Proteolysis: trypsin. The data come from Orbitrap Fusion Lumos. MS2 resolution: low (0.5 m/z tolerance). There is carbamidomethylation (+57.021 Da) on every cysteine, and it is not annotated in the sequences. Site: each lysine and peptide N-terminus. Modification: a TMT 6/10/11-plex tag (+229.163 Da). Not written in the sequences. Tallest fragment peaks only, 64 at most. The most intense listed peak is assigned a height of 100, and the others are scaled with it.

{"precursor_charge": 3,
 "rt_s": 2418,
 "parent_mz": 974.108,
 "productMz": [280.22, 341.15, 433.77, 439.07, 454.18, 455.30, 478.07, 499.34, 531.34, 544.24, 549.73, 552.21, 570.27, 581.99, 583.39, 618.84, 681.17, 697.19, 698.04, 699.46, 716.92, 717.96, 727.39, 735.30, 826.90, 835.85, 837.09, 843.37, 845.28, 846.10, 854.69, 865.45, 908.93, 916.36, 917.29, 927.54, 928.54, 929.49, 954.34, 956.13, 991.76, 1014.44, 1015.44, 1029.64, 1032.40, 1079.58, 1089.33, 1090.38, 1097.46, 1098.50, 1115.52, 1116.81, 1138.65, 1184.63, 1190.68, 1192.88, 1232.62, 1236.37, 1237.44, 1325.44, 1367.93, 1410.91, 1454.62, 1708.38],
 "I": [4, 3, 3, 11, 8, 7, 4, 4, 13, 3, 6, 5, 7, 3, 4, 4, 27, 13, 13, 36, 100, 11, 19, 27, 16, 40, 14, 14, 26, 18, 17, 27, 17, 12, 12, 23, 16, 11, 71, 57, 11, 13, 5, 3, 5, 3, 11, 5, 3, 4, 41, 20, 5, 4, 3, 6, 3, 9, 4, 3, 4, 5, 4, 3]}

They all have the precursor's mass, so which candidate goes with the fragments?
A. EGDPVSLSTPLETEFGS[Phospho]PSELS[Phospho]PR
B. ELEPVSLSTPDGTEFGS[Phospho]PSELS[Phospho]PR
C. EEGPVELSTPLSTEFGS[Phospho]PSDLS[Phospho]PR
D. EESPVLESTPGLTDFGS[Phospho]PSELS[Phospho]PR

A = EGDPVSLSTPLETEFGS[Phospho]PSELS[Phospho]PR.

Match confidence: fairly high
Peak annotations:
y16^2 954.34
b9 1115.52
a5 699.46
y5 681.17
y7 865.45
b7 927.54
b5 727.39
y15-H3PO4^2 or y14^2 854.69
b7 M+1 928.54
b14^2 843.37
b3 531.34
b8 1014.44
b15^2 916.36
y9 1089.33
y3 439.07
y10 1236.37
y4-H3PO4 454.18
b21-H3PO4^2 1192.88
y9 M+1 1090.38
y4 552.21
y8 1032.40
y10^2 618.84
y10 M+1 1237.44
y5-H3PO4 583.39
b12 1454.62
a10 1184.63